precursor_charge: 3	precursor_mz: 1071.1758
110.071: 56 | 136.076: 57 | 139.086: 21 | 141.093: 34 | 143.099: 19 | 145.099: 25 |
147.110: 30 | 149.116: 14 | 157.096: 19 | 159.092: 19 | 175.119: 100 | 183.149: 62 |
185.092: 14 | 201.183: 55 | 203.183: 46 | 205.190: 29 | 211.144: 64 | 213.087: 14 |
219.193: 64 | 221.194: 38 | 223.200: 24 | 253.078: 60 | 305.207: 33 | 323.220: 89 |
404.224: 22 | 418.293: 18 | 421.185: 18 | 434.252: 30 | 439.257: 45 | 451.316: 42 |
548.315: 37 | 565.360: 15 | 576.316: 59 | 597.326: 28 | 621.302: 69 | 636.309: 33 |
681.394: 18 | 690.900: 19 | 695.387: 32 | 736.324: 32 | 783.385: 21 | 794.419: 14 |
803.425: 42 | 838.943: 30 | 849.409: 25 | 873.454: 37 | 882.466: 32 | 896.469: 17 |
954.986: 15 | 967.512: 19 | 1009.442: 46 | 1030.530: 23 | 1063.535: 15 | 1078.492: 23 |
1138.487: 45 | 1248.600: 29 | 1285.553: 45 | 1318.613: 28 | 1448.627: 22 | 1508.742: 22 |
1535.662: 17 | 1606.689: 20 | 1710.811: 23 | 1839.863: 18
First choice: (itraq8)-PLLDHPSEPVTDASYFEC(cam)LDTVMDR (confident)
Modified residues: an iTRAQ 8-plex tag on the N-terminus and carbamidomethylation on C18
Elemental formula: C133[13C]7H215N34[15N]O47S2
Matched intensity: 37%
Bonds covered: 13 of 24
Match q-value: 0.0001
Source protein: Talin-1 (C7M84_017128, A0A423SL60)
Observed mass: 3210.506 Da
Identified fragments: 175.119 [y1], 621.302 [y5], 136.076 [Y immonium], 110.071 [H immonium], 1009.442 [y8], 1285.553 [y10], 1138.487 [y9], 803.425 [b12++], 873.454 [b14-H2O++], 695.387 [b10++], 882.466 [b14++], 736.324 [y6], 838.943 [b13++], 597.326 [b8++], 849.409 [y7], 1448.627 [y11], 1606.689 [y13], 421.185 [y3], 1535.662 [y12], 954.986 [b15-H2O++], 794.419 [b12-H2O++]

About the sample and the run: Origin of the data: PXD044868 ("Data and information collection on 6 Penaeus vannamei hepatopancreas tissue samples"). The material is from Penaeus vannamei. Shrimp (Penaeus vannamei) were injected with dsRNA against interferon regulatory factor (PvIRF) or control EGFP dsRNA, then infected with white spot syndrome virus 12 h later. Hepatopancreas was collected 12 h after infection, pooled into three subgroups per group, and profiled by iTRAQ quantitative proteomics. Sample conditions: material: hepatopancreas; treatment: white spot syndrome virus infection; time: 12 h post infection. Cleaved with trypsin. What were the spectra measured on? Q Exactive HF.